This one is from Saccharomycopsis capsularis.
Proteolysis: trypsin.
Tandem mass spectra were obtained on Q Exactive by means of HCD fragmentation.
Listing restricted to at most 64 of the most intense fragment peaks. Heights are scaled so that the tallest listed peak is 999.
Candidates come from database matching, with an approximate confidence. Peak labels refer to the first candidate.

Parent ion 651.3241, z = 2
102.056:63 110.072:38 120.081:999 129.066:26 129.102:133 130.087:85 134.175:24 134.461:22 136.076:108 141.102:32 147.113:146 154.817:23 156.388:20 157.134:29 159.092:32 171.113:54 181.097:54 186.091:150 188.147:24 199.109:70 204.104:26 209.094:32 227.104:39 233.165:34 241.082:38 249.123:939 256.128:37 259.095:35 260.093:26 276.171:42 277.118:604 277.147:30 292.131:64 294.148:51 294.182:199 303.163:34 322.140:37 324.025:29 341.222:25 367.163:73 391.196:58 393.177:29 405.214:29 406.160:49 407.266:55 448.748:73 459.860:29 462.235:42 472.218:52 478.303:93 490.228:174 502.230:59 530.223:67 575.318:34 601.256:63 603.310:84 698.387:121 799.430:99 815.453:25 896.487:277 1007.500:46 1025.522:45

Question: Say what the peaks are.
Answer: 102.056: Imm-E; 120.081: Imm-F; 129.102: y1-H2O; 130.087: y1-NH3; 136.076: Imm-Y; 147.113: y1; 171.113: int. PT-CO; 181.097: int. PT-H2O; 199.109: int. PT; 209.094: int. EP-H2O; 227.104: int. EP; 241.082: int. EE-H2O; 249.123: a2; 256.128: int. PTG; 259.095: int. EE; 276.171: y2-H2O; 277.118: b2; 292.131: int. GYA; 294.182: y2; 322.140: int. TGY; 393.177: int. TGYA; 405.214: int. GYAI; 406.160: b3; 407.266: y3; 448.748: y8^2; 478.303: y4; 490.228: int. PTGYA; 603.310: int. PTGYAI; 698.387: y6; 799.430: y7; 896.487: y8; 1025.522: y9

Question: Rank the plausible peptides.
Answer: FEEPTGYAIFK
Chance of being right: 99%
Could also be: none